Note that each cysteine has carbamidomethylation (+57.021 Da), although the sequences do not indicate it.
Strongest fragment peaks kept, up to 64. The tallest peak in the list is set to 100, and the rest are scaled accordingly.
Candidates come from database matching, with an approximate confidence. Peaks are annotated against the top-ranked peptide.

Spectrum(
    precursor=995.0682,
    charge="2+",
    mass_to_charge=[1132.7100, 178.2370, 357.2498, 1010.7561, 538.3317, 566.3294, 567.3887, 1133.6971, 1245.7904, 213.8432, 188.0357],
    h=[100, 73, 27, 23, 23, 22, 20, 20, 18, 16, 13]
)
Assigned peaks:
357.2498 y3 +PLK
567.3887 y5 +PI
1132.7100 y10
1245.7904 y11 +L
566.3294 internal-PIQNI
Possible peptides:
#1 DDLTGEILPIQNIPIPLK (confidence 60%)
#2 none of these (confidence 40%)
Observed mass: 1988.122 Da

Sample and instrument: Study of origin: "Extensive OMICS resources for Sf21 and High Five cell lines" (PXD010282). The study covers Spodoptera frugiperda and Trichoplusia ni. Experimental condition: strain: High Five; material: cells; extract: tryptic peptides, high pH reversed-phase prefractionated; method: MaxQuant Andromeda peak list, HCD FTMS. Cleavage enzyme: trypsin. These are deconvoluted peaks, so an ion of higher charge, the precursor included, can appear at its 1+ m/z.